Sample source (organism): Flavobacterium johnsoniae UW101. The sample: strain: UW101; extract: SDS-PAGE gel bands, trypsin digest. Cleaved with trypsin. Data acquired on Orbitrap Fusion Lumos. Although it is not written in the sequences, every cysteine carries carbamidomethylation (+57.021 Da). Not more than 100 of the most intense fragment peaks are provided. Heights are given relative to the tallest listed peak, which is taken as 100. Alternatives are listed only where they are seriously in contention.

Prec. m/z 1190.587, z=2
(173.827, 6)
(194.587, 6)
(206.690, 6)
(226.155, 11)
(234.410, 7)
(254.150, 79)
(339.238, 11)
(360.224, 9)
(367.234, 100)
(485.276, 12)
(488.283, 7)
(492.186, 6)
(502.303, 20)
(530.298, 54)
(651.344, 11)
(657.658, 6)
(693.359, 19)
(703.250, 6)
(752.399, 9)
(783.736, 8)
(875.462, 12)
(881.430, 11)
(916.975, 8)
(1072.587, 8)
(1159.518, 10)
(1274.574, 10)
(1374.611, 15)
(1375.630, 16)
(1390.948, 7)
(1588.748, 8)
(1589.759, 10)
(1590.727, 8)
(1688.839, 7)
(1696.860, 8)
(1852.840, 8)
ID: [+26.0157]-LNLYYVTLTNYDETYQNVK (prob. 90%)
Modifications: an acetaldehyde adduct on the N-terminus
Calculated mass: 2379.1634 Da
Explained intensity: 73%
Bond coverage: 12 of 18
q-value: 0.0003
Protein: 2,3-bisphosphoglycerate-independent phosphoglycerate mutase (gpmI, A5FJ26)
Position in protein: 283-301
Measured neutral mass: 2379.159 Da
Fragment assignments: a2 (226.155) | b2 (254.150) | a3 (339.238) | y3 (360.224) | b3 (367.234) | y4 (488.283) | a4 (502.303) | b4 (530.298) | y5 (651.344) | b5 (693.359) | y6 (752.399) | b7-H2O (875.462) | y7 (881.430) | y9 (1159.518) | y11 (1374.611) | y13 (1588.748) | y13 13C (1589.759)